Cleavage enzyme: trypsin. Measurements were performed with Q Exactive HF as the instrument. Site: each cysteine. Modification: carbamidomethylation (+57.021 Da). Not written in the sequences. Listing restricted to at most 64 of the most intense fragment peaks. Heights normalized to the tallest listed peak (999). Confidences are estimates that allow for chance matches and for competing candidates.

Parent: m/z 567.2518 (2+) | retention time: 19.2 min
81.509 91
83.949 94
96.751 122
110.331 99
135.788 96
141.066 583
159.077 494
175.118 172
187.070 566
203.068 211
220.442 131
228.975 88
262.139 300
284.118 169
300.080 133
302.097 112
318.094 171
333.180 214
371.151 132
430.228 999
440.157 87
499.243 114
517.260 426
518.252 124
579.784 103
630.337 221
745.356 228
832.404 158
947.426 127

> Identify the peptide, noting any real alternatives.
ADDSDLSPADK [99%]

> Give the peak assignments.
159.077  a2
187.070  b2
262.139  y2
300.080  int DDS-H2O
302.097  b3
318.094  int DDS
333.180  y3
430.228  y4
517.260  y5
630.337  y6
832.404  y8
947.426  y9

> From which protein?
ATP-dependent Clp protease, ATP-binding subunit (SP_2194, A0A0H2USJ7), residues 438 to 448.